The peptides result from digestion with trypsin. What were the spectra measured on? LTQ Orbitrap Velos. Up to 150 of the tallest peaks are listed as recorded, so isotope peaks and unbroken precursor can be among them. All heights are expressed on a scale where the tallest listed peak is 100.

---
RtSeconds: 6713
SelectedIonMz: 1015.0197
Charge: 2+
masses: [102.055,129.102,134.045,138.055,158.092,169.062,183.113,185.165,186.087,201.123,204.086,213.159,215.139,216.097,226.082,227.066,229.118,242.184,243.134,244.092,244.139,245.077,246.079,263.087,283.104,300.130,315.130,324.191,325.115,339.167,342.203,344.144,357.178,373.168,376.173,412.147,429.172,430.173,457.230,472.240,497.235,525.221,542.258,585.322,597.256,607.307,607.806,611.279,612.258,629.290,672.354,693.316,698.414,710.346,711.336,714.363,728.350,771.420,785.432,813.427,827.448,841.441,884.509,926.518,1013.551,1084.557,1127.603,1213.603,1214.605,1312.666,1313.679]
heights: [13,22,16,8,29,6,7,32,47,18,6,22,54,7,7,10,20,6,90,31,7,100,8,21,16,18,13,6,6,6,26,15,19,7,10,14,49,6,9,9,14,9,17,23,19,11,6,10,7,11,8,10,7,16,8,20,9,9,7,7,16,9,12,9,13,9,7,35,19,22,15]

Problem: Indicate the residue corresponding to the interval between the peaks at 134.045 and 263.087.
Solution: Gap 129.042: glutamate (E), residue mass 129.043.

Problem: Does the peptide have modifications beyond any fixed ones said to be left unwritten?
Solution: None to report.

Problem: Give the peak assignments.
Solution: 245.077 is y2-H2O, 243.134 is internal EL, 215.139 is internal EL-CO, 429.172 is b4, 186.087 is b2, 1213.603 is b11, 185.165 is internal VL-CO, 244.092 is internal NE, 158.092 is a2, 342.203 is internal EVL, 213.159 is internal VL, 1312.666 is b12, 263.087 is y2, 229.118 is internal EV, 357.178 is internal NEL, 1214.605 is b11 M+1, 201.123 is internal LS, 300.130 is b3, 542.258 is b5, 710.346 is b7-H2O, 134.045 is y1, 283.104 is b3-NH3, 827.448 is b15 2+, 1313.679 is b12 M+1, 344.144 is internal DEV, 412.147 is b4-NH3, 102.055 is imm E, 315.130 is internal ANE, 607.307 is b11 2+, 629.290 is b6, 611.279 is b6-H2O, 376.173 is y3, 1084.557 is b10, 728.350 is b7, 472.240 is internal KDEV, 457.230 is y4-H2O, 841.441 is b8, 246.079 is y2-H2O M+1, 711.336 is b7-NH3, 183.113 is internal LS-H2O, 226.082 is internal NE-H2O, 612.258 is b6-NH3, 216.097 is internal NE-CO, 244.139 is internal EL M+1, 324.191 is internal EVL-H2O, 339.167 is internal NEL-H2O, 430.173 is b4 M+1, 169.062 is b2-NH3, 607.806 is b11 2+ M+1, 242.184 is internal LK

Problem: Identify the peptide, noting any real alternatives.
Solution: NANELSVLKDEVLEVLED, 0.99

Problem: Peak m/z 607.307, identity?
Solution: Peak at m/z 607.307, assigned b11 2+: the first 11 residues (NANELSVLKDE), charge 2+.

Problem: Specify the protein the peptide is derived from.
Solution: Epidermal growth factor receptor kinase substrate 8-like protein 2 (Eps8l2, Q99K30), residues 510 to 527.